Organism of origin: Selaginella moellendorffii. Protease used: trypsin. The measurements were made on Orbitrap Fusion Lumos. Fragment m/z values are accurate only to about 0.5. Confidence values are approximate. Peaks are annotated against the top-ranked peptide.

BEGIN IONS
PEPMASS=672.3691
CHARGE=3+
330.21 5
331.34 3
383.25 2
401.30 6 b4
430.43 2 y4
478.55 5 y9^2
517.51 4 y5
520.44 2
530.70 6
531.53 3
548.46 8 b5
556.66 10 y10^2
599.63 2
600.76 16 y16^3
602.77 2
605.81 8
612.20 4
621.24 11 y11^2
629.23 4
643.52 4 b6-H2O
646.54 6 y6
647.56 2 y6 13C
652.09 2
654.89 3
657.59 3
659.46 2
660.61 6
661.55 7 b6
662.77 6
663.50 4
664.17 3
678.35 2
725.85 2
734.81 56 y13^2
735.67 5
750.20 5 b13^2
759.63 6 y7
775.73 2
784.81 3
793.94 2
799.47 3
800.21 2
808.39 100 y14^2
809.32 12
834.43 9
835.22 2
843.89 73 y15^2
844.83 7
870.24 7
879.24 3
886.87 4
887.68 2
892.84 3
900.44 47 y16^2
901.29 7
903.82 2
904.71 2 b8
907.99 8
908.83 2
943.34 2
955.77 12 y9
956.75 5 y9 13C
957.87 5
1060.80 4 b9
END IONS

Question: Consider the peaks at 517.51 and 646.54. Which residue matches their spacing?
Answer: The residue mass of glutamate (E) is 129.04, which matches the gap of 129.03.

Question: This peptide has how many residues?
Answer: It has 18 residues.

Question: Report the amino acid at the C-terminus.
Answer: Arginine (R)

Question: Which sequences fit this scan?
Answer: TDLAFLNERPVLESVVGR
P(correct): 99%

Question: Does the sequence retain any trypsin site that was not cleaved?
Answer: It has none.

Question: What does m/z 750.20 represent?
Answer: The identity of the m/z 750.20 peak is b13^2: the first 13 residues (TDLAFLNERPVLE), charge 2+.

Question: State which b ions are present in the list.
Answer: b4, b5, b6, b8, b9 and b13.

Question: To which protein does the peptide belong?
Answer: Uncharacterized protein (SELMODRAFT_448558, D8T860), residues 121 to 138; it is shared, with other genes numbering 1.